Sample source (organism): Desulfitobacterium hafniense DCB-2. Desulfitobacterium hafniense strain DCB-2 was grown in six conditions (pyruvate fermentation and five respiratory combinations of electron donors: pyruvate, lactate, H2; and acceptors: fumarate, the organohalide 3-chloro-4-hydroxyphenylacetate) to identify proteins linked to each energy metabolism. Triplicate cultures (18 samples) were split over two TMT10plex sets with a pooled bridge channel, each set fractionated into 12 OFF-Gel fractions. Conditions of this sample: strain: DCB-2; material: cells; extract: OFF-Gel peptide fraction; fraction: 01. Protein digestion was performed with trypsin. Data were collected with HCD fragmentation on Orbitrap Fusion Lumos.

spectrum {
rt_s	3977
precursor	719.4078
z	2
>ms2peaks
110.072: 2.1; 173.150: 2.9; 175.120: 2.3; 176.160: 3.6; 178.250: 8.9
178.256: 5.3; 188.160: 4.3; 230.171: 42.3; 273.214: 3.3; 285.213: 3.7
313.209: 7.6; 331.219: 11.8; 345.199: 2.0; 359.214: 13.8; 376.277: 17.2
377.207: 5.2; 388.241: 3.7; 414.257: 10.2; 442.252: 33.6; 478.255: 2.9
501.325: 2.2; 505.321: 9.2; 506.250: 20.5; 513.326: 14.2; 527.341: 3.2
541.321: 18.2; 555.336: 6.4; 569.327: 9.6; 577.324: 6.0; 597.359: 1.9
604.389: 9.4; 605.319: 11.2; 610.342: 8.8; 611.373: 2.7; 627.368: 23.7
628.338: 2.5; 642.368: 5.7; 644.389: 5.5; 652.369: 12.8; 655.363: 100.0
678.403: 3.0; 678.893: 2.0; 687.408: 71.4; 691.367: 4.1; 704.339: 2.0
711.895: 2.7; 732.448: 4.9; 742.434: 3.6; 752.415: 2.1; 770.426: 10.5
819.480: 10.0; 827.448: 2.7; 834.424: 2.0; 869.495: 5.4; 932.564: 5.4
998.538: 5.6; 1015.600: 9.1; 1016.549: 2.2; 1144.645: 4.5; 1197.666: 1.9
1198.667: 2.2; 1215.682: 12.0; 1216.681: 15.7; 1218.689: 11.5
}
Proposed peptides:
#1 (+229.16)-EM(+15.99)LSQVEK(+229.16) | almost certain
Elemental formula: C56[13C]8H110N12[15N]2O20S
Monoisotopic mass: 1436.7951 Da
Mass error: +4.2 ppm
Share of listed intensity explained: 45%
Backbone bonds with an ion: 7 of 7
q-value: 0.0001
From protein: Chemotaxis protein CheA (Dhaf_4155, B8FTS1)
Location: 108-115
Precursor neutral mass: 1436.801 Da
Peaks accounted for:
y1 376.277
y2 505.321
y3 604.389
y4 732.448
y5 819.480
y6 932.564
b1 359.214
b2 506.250
b5 834.424
y7-CH4SO 1015.600
b2-CH4SO 442.252
b3-CH4SO 555.336
b4-CH4SO 642.368
b5-CH4SO 770.426
b6-CH4SO 869.495
b7-CH4SO 998.538
a1 331.219
a2 478.255
precursor-CH4SO^2 687.408
intact tag 230.171